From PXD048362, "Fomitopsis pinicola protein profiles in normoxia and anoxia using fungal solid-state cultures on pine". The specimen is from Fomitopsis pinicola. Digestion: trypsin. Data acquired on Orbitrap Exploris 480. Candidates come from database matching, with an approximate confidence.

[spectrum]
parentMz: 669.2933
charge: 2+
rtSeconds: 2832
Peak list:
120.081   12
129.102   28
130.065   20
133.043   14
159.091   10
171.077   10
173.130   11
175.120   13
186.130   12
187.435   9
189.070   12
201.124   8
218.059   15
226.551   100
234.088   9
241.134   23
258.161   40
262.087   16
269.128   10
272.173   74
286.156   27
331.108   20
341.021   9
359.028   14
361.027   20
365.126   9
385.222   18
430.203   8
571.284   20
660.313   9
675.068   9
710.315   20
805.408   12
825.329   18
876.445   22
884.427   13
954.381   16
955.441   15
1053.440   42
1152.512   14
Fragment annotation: 175.120 y1 +R, 272.173 y2 +P, 571.284 y5 +PSD, 218.059 b2 +C(+57.02)G, 365.126 b3 +F, 955.441 y9-H2O, 133.043 a1, 120.081 imm F
Best match: C(+57.02)GFSLSDPSDPR
Probability correct: 0.90
PTMs: carbamidomethylation on C1
Chemical formula: C55H84N16O21S
Calculated mass: 1336.5718 Da
Mass error: +0.2 ppm
Explained intensity: 22%
Bond coverage: 5 of 11
From protein: ARM repeat-containing protein (FOMPIDRAFT_148769, S8FBW6)
Residues: 941-952
Residues the ladder does not order: C1-G2, S4-D7, P8-D10